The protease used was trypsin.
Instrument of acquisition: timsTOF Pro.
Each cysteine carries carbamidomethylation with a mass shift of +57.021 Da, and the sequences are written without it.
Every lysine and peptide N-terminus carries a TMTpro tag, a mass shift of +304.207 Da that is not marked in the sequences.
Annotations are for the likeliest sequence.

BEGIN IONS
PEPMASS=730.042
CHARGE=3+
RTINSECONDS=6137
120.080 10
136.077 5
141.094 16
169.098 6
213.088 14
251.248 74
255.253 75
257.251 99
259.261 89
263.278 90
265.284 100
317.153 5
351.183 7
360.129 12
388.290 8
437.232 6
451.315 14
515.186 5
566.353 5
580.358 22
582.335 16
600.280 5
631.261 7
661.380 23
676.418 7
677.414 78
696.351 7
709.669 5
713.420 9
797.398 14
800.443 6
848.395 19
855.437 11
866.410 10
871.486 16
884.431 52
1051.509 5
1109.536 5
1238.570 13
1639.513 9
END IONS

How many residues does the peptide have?
Peptide length = 14 residues.

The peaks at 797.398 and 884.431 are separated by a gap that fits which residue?
Gap of 87.033 observed, consistent with residue mass 87.032 for serine (S).

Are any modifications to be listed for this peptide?
Negative.

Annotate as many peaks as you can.
677.414 -> y3, 884.431 -> b5, 580.358 -> y2, 797.398 -> b4, 451.315 -> y1, 1238.570 -> b9, 866.410 -> b5-H2O, 120.080 -> immonium F, 696.351 -> b3, 1109.536 -> b8, 515.186 -> internal PAGEC

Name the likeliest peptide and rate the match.
FEDTSPAGECLPEK
Estimated confidence: 0.99

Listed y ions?
y1, y2 and y3.